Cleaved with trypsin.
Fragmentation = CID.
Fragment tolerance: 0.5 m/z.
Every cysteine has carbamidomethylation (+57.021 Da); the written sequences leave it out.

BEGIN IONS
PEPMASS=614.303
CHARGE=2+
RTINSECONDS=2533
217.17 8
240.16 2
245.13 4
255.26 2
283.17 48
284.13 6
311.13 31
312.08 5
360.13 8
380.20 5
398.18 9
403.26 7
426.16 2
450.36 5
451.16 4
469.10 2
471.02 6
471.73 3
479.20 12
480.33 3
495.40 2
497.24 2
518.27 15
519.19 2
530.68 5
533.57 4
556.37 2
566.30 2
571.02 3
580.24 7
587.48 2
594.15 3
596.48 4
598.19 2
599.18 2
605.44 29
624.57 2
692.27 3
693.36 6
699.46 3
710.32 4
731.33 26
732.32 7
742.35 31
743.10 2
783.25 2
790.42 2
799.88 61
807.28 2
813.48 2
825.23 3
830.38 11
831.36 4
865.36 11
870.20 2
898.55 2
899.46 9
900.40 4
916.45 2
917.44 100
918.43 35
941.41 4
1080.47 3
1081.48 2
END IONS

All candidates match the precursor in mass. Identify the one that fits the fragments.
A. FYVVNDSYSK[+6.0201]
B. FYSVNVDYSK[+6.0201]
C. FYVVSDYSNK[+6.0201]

FYSVNVDYSK[+6.0201], choice B. Count the b and y ions that match: 8 for A, 12 for B and 5 for C.

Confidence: 0.99
Fragment ions: y2 240.16; a2 283.17; b2 311.13; b3-H2O 380.20; b3 398.18; y3 403.26; b4-H2O 479.20; b4-H2O iso1 480.33; b4 497.24; y4 518.27; y4 iso1 519.19; b5-NH3 594.15; p-H2O^2 605.44; b6-H2O 692.27; b6-NH3 693.36; b6 710.32; y6 731.33; y6 iso1 732.32; y7-NH3 813.48; b7 825.23; y7 830.38; y7 iso1 831.36; y8-H2O 899.46; y8 917.44; y8 iso1 918.43; y9 1080.47; y9 iso1 1081.48